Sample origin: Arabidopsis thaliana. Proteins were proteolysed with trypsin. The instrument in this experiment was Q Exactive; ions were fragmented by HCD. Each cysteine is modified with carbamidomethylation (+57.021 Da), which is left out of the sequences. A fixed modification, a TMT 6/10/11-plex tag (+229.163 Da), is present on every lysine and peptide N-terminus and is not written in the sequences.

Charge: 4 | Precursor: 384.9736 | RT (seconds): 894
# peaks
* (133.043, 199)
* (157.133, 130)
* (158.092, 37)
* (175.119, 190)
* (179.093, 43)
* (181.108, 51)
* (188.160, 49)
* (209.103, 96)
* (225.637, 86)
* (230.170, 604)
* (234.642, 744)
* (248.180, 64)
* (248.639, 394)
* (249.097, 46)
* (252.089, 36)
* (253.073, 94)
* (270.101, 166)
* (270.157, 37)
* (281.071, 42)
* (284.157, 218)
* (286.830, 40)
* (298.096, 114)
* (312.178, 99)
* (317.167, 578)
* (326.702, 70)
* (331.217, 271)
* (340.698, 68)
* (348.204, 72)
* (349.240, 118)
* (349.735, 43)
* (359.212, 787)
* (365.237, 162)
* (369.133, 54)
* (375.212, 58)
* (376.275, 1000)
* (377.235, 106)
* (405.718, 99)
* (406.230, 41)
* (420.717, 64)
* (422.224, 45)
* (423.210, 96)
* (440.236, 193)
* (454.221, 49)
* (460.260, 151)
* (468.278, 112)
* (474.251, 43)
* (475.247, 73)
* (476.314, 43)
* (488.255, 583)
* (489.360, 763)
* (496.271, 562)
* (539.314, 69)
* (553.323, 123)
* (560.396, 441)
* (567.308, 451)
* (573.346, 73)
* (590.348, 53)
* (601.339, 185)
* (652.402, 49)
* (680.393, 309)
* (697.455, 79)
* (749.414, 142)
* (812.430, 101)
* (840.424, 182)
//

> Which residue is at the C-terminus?
Lysine, written K.

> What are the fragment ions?
- y1, 376.275
- y2, 489.360
- y3, 560.396
- y4, 697.455
- b1, 359.212
- b2, 496.271
- b2²⁺, 248.639
- b3, 567.308
- b3²⁺, 284.157
- b4, 680.393
- b4²⁺, 340.698
- b5, 840.424
- b5²⁺, 420.717
- a1, 331.217
- a2, 468.278
- a3, 539.314
- a4, 652.402
- a5, 812.430
- internal HA-CO, 181.108
- internal HA, 209.103
- internal CH-CO, 270.101
- internal CH, 298.096
- internal CHA, 369.133
- immonium C(cam), 133.043
- tag ion, 230.170

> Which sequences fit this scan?
  EHALCHALK | confident, 99%